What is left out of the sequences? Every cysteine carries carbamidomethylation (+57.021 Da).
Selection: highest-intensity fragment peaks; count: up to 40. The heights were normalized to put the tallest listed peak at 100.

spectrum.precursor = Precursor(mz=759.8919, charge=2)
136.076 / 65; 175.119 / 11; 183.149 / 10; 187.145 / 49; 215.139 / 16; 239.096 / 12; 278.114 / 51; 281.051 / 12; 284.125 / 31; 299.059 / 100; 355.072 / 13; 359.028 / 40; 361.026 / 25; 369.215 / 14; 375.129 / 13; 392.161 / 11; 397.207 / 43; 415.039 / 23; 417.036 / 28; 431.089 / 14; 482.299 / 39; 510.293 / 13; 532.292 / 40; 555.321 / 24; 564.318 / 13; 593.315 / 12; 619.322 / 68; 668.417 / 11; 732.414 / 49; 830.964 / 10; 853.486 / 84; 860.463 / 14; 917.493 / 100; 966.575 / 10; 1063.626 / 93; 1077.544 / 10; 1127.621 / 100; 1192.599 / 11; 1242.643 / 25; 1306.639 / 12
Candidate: YNNPLGQISPM[Oxidation]LR, 0.99
Mods: oxidation on M11
Precursor mass error: +2.1 ppm
Backbone bonds with an ion: 8 of 12
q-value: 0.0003
Protein match: Uncharacterized protein LOC113499841 isoform X1 (LOC113499841, A0A7E5W6S0)
Location: 146-158
Species: Trichoplusia ni
Order not shown by the fragments: Y1-N2, P4-L5, P10-L12
Assignments:
imm(Y): 136.076
y1: 175.119
b2: 278.114
b3-NH3: 375.129
b3: 392.161
y4: 532.292
y10-H2O++: 555.321
y10++: 564.318
y5: 619.322
y6: 732.414
y8-CH4SO: 853.486
y7: 860.463
y8: 917.493
y9-CH4SO: 966.575
y10-CH4SO: 1063.626
y10: 1127.621

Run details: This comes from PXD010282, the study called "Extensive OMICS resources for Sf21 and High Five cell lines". Organisms in this study: Spodoptera frugiperda and Trichoplusia ni. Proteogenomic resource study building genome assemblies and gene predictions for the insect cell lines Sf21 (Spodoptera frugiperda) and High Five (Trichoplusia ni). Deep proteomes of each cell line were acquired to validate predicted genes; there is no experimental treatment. The sample: strain: High Five; material: cells; extract: tryptic peptides, high pH reversed-phase prefractionated; method: MaxQuant Andromeda peak list, HCD FTMS. The peptides come from proteins digested with trypsin. Note that fragments of known charge are reported as if singly charged.